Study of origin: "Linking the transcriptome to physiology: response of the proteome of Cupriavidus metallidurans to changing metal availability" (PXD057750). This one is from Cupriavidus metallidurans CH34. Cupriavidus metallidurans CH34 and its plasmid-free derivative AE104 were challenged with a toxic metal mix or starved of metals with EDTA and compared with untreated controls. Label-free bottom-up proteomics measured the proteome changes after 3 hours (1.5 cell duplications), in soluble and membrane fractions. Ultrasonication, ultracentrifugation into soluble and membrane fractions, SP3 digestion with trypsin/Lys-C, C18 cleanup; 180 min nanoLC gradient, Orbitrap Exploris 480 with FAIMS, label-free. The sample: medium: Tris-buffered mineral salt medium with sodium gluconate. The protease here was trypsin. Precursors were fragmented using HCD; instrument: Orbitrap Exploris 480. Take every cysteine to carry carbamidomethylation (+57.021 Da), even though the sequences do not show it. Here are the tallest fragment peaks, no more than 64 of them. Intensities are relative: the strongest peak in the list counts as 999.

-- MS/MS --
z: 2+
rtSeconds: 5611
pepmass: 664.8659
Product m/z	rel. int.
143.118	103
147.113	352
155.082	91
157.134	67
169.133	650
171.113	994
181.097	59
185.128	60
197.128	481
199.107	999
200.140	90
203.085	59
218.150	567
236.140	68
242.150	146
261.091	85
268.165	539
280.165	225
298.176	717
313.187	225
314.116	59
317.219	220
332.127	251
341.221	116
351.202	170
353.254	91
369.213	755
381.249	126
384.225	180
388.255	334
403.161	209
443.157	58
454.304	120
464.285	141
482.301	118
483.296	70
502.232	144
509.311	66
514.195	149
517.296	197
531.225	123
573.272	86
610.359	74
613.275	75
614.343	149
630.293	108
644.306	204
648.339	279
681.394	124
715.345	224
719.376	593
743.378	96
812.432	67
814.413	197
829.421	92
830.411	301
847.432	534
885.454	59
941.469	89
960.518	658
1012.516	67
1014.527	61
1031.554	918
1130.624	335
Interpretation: TPVALQAMEAVAK - secure
Molecular formula: C58H101N15O18S | Theoretical neutral mass: 1327.7170 Da | Error: +0.2 ppm | Explained intensity: 87% | Bond coverage: 12 of 12 | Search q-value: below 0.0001 | Protein match: 2-dehydro-3-deoxy-phosphogluconate aldolase (eda, Q1LDZ6) | Residues: 50-62 | Neutral mass: 1327.717 Da | Residues the ladder does not order: none
Interpreted peaks: {"147.113": "y1", "157.134": "int AL-CO", "169.133": "int PV-CO", "171.113": "a2", "181.097": "b2-H2O", "185.128": "int AL", "197.128": "int PV", "199.107": "b2", "200.140": "y2-H2O", "203.085": "int AM", "218.150": "y2", "242.150": "int LQ", "261.091": "int ME", "268.165": "int PVA", "280.165": "b3-H2O", "298.176": "b3", "313.187": "int ALQ", "314.116": "int AME-H2O", "317.219": "y3", "332.127": "int AME", "351.202": "b4-H2O", "369.213": "b4", "381.249": "int PVAL", "384.225": "int ALQA", "388.255": "y4", "403.161": "int AMEA", "454.304": "a5", "464.285": "b5-H2O", "482.301": "b5", "509.311": "int PVALQ", "517.296": "y5", "610.359": "b6", "614.343": "y12 2+", "648.339": "y6", "681.394": "b7", "719.376": "y7", "812.432": "b8", "829.421": "y8-H2O", "830.411": "y8-NH3", "847.432": "y8", "941.469": "b9", "960.518": "y9", "1012.516": "b10", "1014.527": "y10-NH3", "1031.554": "y10", "1130.624": "y11"}